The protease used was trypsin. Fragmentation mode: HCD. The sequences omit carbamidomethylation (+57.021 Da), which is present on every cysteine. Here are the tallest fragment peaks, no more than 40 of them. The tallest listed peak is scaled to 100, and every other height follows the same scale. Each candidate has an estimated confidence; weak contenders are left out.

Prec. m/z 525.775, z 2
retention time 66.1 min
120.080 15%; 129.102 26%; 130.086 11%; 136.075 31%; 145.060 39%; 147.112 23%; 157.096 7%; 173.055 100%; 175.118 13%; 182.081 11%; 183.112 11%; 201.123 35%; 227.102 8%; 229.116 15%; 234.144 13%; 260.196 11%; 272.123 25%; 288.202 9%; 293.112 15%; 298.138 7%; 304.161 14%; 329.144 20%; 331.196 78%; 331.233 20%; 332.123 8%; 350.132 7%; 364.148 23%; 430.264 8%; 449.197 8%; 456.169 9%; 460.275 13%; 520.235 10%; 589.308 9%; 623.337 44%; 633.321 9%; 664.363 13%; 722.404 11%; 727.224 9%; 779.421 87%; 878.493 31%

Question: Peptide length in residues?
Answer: 9 residues long.

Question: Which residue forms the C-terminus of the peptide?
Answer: K (lysine).

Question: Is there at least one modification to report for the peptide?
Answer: Yes, as follows: carbamylation on the N-terminus.

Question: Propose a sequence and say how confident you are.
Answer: [Carbamyl]-EVGVYEALK
Match probability: 99%

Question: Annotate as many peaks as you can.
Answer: 129.102 -> y1-H2O; 130.086 -> y1-NH3; 136.075 -> imm. Y; 145.060 -> a1; 147.112 -> y1; 157.096 -> internal VG; 173.055 -> b1; 260.196 -> y2; 272.123 -> b2; 293.112 -> internal YE; 329.144 -> b3; 331.233 -> y3; 364.148 -> internal YEA; 460.275 -> y4; 623.337 -> y5; 722.404 -> y6; 779.421 -> y7; 878.493 -> y8

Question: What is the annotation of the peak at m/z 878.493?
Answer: The ion y8 accounts for m/z 878.493: the last 8 residues (VGVYEALK), charge 1+.

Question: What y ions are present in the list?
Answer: y1, y2, y3, y4, y5, y6, y7 and y8.

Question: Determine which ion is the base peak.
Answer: It is b1 at m/z 173.055: the first residue (E), charge 1+.